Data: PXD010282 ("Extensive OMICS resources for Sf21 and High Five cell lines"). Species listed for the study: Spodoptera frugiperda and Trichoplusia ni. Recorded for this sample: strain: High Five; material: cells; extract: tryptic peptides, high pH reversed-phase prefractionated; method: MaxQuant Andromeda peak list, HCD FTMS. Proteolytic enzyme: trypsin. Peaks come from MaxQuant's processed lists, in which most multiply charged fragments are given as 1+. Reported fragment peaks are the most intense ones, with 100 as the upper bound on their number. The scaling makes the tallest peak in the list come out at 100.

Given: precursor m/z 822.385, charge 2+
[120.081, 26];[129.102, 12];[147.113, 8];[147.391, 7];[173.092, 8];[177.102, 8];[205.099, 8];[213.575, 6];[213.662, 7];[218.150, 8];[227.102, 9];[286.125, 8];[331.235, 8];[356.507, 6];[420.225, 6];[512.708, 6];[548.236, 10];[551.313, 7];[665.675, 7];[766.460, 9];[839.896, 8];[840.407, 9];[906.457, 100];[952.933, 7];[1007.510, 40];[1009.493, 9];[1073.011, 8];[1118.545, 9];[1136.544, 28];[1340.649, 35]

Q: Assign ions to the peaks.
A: 120.081 (Imm-F), 129.102 (y1-H2O), 147.113 (y1), 173.092 (b2), 177.102 (int(GF-CO)), 205.099 (int(GF)), 218.150 (y2), 227.102 (int(PE)), 286.125 (b3-H2O), 331.235 (y3), 551.313 (y5), 906.457 (y8), 1007.510 (y9), 1118.545 (y10-H2O), 1136.544 (y10), 1340.649 (y12)

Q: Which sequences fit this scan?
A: ATMGFETPEEGYLAK (almost certain, 99%)

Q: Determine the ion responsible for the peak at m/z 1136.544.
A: The ion y10 accounts for m/z 1136.544: the last 10 residues (ETPEEGYLAK), charge 1+.